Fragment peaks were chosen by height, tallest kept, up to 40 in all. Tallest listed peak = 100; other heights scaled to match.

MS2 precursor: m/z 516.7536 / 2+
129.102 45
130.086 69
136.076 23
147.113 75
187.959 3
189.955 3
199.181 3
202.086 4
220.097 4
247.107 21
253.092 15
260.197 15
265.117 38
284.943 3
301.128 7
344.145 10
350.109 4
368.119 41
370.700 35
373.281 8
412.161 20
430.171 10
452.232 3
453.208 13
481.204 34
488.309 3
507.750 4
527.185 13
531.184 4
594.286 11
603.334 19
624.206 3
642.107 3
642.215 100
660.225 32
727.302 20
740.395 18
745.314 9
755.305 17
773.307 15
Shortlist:
1) EYHDDIIK | 99%
Modified residues: none
Chemical formula: C46H69N11O16
Precursor error: +0.3 ppm
Matched intensity: 88%
Backbone bonds with an ion: 7 of 7
Protein match: hydroxyethylthiazole kinase (PF3D7_1239600, Q8I527)
Residues: 24-31
Precursor neutral mass: 1031.493 Da
Peaks accounted for: 129.102 y(1)-H2O, 130.086 y(1)-NH3, 136.076 imm(Y), 147.113 y(1), 253.092 internal-HD, 260.197 y(2), 265.117 a(2), 301.128 internal-YH, 344.145 internal-DDI, 368.119 internal-HDD, 370.700 y(6)^2, 373.281 y(3), 412.161 b(3)-H2O, 430.171 b(3), 452.232 y(7)^2, 481.204 internal-HDDI, 488.309 y(4), 507.750 prec-H2O^2, 527.185 b(4)-H2O, 531.184 internal-YHDD, 603.334 y(5), 642.215 b(5)-H2O, 660.225 b(5), 740.395 y(6), 745.314 a(6), 755.305 b(6)-H2O, 773.307 b(6)

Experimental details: Sample organism: Plasmodium falciparum 3D7. The study characterises PTP7 (PF3D7_0301700), an exported Plasmodium falciparum protein at the Maurer's clefts involved in trafficking the virulence protein EMP1 to the red blood cell surface. GFP-tagged PTP7 was immunoprecipitated from infected red blood cell lysates with GFP-Trap and co-purifying proteins were identified by LC-MS/MS. Conditions of this sample: material: infected red blood cells, mid-trophozoite stage; genotype: PTP7-GFP endogenous tag; treatment: GFP-Trap pull-down of PTP7-GFP; time: mid-trophozoite stage; medium: RPMI 1640 with human serum and AlbuMAX II, human red blood cells; extract: co-immunoprecipitation eluate (GFP-Trap). Proteolysis: trypsin. Acquisition instrument: Q Exactive HF.